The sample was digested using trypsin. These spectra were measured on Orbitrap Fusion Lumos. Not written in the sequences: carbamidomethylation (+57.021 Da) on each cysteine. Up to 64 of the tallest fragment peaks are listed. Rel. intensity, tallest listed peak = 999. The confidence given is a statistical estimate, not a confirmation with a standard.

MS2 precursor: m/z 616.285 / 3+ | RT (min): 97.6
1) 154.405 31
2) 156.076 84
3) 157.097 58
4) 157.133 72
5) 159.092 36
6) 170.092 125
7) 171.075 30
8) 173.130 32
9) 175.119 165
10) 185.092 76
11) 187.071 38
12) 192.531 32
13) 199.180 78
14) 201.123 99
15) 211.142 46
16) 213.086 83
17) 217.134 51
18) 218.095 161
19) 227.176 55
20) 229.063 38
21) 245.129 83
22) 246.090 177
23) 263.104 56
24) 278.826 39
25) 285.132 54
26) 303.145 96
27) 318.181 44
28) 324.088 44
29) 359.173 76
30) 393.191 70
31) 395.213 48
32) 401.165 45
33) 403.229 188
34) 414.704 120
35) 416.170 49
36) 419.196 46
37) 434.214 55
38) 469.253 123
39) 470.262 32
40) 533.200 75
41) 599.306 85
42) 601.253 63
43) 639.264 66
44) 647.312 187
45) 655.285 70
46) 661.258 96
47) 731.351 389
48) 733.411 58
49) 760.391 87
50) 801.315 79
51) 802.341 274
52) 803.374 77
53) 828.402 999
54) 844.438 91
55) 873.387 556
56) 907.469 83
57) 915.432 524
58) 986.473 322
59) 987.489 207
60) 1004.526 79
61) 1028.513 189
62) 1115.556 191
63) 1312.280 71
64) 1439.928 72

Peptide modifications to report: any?
No.

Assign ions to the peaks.
- y1, 175.119
- y3, 469.253
- y5, 731.351
- y6, 828.402
- y6++, 414.704
- y7, 915.432
- y8, 1028.513
- y9, 1115.556
- b2, 246.090
- b5, 533.200
- b6, 661.258
- b2-NH3, 229.063
- b8-H2O, 801.315
- a2, 218.095
- int SP-CO, 157.097
- int SP, 185.092
- int GE, 187.071
- int SL, 201.123
- int PD, 213.086
- int DF, 263.104

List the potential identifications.
MNTGEQASLSPDFFFR (99%)
Likely co-fragmented peptide: NMIAFFDMSR, 2+, precursor 616.28. Ions: b3 359.173, y3 393.191, y5 655.285, y7 873.387, y8 986.473